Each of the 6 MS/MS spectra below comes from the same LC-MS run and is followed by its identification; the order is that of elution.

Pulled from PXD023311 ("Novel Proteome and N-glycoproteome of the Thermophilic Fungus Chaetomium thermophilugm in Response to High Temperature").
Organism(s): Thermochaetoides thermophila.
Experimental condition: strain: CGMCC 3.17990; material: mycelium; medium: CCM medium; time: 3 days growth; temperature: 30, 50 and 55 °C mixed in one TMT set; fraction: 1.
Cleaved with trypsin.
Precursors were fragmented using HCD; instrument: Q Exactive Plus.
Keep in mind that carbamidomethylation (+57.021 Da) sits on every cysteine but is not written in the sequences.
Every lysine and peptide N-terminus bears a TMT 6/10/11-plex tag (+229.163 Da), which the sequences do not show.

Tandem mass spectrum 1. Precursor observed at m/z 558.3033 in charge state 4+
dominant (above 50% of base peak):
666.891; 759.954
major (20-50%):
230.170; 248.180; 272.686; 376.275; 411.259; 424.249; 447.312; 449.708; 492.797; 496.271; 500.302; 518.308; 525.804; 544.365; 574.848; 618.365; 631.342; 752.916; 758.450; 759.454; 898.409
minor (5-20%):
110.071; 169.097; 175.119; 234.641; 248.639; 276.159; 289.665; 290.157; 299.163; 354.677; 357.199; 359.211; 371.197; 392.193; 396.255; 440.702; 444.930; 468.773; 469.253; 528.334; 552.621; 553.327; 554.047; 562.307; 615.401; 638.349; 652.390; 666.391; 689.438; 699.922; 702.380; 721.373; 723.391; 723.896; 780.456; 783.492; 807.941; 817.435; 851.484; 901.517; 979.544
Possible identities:
* GHPGYLTPAQQAQVHQLR | probable
Mass error: -5.8 ppm; Matched intensity: 17%
Peak labels: 230.170 (tag ion), 424.249 (b2), 371.197 (b5^2+), 851.484 (y7), 638.349 (y11^2+), 469.253 (b7-18^2+), 289.665 (b4^2+), 553.327 (y4), 175.119 (y1), 110.071 (immonium H), 979.544 (y8), 652.390 (y5), 780.456 (y6), 554.047 (precursor-17^4+), 396.255 (a2), 562.307 (b9^2+)

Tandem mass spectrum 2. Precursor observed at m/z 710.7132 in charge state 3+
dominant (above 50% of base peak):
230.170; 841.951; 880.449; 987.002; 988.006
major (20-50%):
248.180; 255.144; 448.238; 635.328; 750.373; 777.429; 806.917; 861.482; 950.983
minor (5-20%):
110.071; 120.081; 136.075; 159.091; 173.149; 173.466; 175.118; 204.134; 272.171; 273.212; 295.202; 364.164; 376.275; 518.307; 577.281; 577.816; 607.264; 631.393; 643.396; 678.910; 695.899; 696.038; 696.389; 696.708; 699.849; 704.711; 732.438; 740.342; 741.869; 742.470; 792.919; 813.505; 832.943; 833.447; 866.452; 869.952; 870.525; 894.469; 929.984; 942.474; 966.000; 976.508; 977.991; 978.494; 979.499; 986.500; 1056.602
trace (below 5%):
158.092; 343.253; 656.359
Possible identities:
* W[+31.9898]EYGKDETIFVPR | probable
Mass error: -1.0 ppm; Matched intensity: 54%
Peak labels: 841.951 (y12^2+), 230.170 (tag ion), 880.449 (b10^2+), 448.238 (b1), 861.482 (y7), 635.328 (b6^2+), 806.917 (b9^2+), 777.429 (y11^2+), 750.373 (b8^2+), 255.144 (y2-17), 929.984 (b11^2+), 272.171 (y2), 175.118 (y1), 704.711 (precursor-18^3+), 577.281 (b2), 732.438 (y6), 699.849 (b7^2+), 120.081 (immonium F), 159.091 (immonium W), 695.899 (y10^2+), 976.508 (y8), 577.816 (b5^2+), 833.447 (y12-18^2+ iso1), 136.075 (immonium Y), 518.307 (y4), 631.393 (y5), 832.943 (y12-18^2+), 740.342 (b3), 158.092 (y1-17)

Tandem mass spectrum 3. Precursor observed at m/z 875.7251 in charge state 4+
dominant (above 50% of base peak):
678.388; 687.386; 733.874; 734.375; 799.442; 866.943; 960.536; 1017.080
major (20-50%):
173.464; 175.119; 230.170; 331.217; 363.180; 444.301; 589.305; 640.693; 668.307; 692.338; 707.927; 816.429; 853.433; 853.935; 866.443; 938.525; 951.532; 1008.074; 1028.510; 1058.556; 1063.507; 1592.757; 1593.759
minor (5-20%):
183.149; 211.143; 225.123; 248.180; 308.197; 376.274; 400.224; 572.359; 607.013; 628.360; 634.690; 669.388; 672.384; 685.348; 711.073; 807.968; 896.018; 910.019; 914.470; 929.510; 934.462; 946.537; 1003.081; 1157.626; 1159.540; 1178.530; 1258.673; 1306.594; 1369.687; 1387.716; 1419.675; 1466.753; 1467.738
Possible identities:
* EEPKKDAEGFTIPPLMNDPISQAQR via the M+1 peak | confident
Matched intensity: 53%
Peak labels: 799.442 (y7), 960.536 (b11^2+), 734.375 (y13^2+ iso1), 733.874 (y13^2+), 1017.080 (b12^2+), 678.388 (b12^3+), 640.693 (b11^3+), 951.532 (b11-18^2+), 230.170 (tag ion), 668.307 (PPLMND internal), 331.217 (a1), 175.119 (y1), 1008.074 (b12-18^2+), 1028.510 (y9), 589.305 (y5), 707.927 (b6^2+), 1369.687 (y12), 910.019 (b10^2+), 914.470 (y8), 607.013 (b10^3+), 685.348 (y12^2+), 807.968 (b8^2+), 1466.753 (y13), 400.224 (y7^2+), 308.197 (IPP internal), 183.149 (IP-28 internal), 211.143 (IP internal)

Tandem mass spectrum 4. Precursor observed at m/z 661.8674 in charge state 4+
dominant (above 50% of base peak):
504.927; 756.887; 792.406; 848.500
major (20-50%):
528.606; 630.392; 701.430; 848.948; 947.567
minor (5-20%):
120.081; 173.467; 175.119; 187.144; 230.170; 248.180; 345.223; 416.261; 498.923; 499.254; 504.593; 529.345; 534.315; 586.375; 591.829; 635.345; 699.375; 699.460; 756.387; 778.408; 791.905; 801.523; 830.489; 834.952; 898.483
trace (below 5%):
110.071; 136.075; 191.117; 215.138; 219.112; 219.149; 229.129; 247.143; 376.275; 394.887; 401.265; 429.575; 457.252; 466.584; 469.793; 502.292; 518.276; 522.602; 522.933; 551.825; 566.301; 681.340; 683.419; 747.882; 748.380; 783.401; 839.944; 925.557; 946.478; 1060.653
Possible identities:
* KVDHEDSQDALVFATIAVAR via the M+1 peak | confident
Matched intensity: 85%
Peak labels: 792.406 (b10^2+), 504.927 (b9^3+), 756.887 (b9^2+), 848.500 (y8), 848.948 (b11^2+), 701.430 (y7), 630.392 (y6), 528.606 (b10^3+), 947.567 (y9), 416.261 (y4), 120.081 (immonium F), 591.829 (b6^2+), 898.483 (b12^2+), 529.345 (y5), 801.523 (b3), 175.119 (y1), 699.375 (b8^2+), 345.223 (y3), 635.345 (b7^2+), 830.489 (y8-18), 534.315 (b5^2+), 187.144 (TI-28 internal), 230.170 (tag ion), 783.401 (b10-18^2+), 566.301 (b11^3+), 401.265 (b3^2+), 748.380 (b9-17^2+), 466.584 (b8^3+), 747.882 (b9-18^2+), 215.138 (TI internal), 683.419 (y7-18), 394.887 (b6^3+), 1060.653 (y10), 219.149 (VF-28 internal), 191.117 (FA-28 internal), 469.793 (b4^2+), 110.071 (immonium H), 839.944 (b11-18^2+), 247.143 (VF internal), 219.112 (FA internal), 229.129 (y2-17)

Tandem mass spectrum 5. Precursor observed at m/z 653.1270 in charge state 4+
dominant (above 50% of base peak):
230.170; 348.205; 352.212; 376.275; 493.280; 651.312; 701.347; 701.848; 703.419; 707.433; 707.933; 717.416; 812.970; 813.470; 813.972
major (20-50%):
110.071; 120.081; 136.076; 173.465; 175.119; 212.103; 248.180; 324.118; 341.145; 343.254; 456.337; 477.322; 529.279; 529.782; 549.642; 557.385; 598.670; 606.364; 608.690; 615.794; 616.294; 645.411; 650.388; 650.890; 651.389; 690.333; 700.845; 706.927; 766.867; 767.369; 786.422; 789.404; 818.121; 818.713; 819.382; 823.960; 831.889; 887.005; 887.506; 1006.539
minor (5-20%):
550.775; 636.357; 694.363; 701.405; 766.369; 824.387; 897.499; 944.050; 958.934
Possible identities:
* QAELDKGVLPDFLPETK and a sodium ion in place of a proton (+21.982 Da), position not fixed by the fragments | probable
Peak labels: 703.419 (y4), 376.275 (y1), 352.212 (y4^2+), 230.170 (tag ion), 477.322 (y2), 120.081 (immonium F), 651.389 (b8^2+ iso2), 706.927 (b9^2+), 650.890 (b8^2+ iso1), 650.388 (b8^2+), 606.364 (y3), 608.690 (y12^3+), 823.960 (b11^2+), 786.422 (b5), 897.499 (b12^2+)

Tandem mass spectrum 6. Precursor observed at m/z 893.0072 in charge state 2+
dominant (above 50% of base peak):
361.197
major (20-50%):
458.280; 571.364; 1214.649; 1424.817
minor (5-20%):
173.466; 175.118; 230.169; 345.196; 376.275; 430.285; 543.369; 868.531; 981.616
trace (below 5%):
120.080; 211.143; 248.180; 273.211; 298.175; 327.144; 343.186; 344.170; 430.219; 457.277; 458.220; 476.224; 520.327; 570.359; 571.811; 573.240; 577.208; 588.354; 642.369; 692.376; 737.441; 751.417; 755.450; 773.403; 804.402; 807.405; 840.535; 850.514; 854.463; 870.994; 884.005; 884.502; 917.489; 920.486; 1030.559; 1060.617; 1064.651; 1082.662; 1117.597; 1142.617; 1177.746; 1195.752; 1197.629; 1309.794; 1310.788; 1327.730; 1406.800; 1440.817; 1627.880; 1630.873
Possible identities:
* DLLPSLLTLNN[+0.9840]WR | confident
Mass error: -2.1 ppm; Matched intensity: 83%
Peak labels: 361.197 (y2), 571.364 (b3), 1214.649 (y10), 458.280 (b2), 1424.817 (b11), 345.196 (b1), 868.531 (b6), 543.369 (a3), 230.169 (tag ion), 981.616 (b7), 175.118 (y1), 430.285 (a2), 755.450 (b5), 1327.730 (y11), 344.170 (y2-17), 1440.817 (y12), 1082.662 (b8), 476.224 (y3), 884.502 (precursor-18^2+ iso1), 1064.651 (b8-18), 884.005 (precursor-18^2+), 1177.746 (b9-18), 840.535 (a6), 1310.788 (b10 iso1), 804.402 (y6), 1309.794 (b10), 1117.597 (y9), 1197.629 (y10-17), 573.240 (y4-17), 343.186 (y2-18), 298.175 (LPS internal), 917.489 (y7), 1406.800 (b11-18), 211.143 (LP internal), 1030.559 (y8), 1195.752 (b9), 737.441 (b5-18), 850.514 (b6-18)